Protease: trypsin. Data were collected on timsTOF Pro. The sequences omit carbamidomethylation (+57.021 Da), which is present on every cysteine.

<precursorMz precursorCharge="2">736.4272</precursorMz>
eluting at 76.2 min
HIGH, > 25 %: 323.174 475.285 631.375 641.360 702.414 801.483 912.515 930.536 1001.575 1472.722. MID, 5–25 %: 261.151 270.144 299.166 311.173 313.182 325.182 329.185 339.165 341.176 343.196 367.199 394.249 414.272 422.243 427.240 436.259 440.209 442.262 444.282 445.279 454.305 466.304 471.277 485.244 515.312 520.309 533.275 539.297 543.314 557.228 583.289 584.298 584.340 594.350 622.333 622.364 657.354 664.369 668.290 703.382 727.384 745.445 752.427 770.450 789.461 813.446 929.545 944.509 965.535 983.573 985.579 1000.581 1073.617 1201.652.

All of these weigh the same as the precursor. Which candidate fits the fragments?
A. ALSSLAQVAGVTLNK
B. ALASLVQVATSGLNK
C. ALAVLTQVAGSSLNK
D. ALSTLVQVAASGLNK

Answer: A

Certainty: almost certain, 99%
What each peak is: 261.151 (y2) | 341.176 (b4-H2O) | 343.196 (y7-NH3++) | 475.285 (y4) | 543.314 (b6) | 631.375 (y6) | 702.414 (y7) | 752.427 (b8-H2O) | 770.450 (b8) | 801.483 (y8) | 912.515 (y9-NH3) | 929.545 (y9) | 1000.581 (y10)